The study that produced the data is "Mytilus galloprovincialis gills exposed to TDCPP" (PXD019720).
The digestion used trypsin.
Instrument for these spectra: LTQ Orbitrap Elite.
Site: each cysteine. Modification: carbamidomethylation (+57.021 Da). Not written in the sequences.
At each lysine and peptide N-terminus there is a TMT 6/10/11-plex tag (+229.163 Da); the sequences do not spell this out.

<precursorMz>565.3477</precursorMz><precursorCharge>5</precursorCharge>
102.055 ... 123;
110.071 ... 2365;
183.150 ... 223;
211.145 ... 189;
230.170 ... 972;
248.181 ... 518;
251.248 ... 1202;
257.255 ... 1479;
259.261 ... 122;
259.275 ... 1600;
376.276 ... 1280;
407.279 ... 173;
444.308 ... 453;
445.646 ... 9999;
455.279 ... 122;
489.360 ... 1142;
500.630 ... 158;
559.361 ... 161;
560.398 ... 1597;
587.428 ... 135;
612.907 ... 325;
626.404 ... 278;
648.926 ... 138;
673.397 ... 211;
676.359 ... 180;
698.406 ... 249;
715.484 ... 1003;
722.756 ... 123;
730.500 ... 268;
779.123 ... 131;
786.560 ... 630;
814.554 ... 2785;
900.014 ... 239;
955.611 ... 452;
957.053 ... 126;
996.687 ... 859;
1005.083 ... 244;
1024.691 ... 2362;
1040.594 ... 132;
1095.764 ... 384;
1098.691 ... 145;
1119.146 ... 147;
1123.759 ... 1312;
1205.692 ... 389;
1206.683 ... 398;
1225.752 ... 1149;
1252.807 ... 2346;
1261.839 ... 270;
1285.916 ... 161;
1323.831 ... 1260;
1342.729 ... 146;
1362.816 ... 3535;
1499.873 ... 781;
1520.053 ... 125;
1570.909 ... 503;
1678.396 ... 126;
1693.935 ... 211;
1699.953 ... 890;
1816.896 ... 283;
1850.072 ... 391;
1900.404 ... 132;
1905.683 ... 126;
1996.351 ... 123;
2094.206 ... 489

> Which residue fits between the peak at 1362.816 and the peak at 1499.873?
The interval measures 137.057 and matches histidine (H), residue mass 137.059.

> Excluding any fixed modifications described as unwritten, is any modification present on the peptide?
Nope.

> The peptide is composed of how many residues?
19 amino acid residues.

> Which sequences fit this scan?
{"KQVPLVEAHHNRPQAVALK": "99%"}

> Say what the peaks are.
y10 1362.816
b3 814.554
immonium H 110.071
b5 1024.691
b7 1252.807
y3 560.398
b6 1123.759
y1 376.276
b8 1323.831
y9 1225.752
y2 489.360
b2 715.484
cleaved tag 230.170
y13 1699.953
y11 1499.873
a3 786.560
y12 1570.909
y7 955.611
b12-H2O 1850.072
a6 1095.764
y5 730.500
b14+++ 698.406
y16++ 1005.083
y14++ 900.014
internal PL-CO 183.150
y10-NH3++ 673.397
internal PL 211.145
y11+++ 500.630
b1 587.428
immonium E 102.055

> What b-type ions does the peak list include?
b1, b2, b3, b5, b6, b7, b8 and b14.

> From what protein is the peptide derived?
KH domain-containing, RNA-binding, signal transduction-associated protein 2 (MGAL_10B024109, A0A8B6BSC1), residues 98 to 116; it is shared, with other genes numbering 1.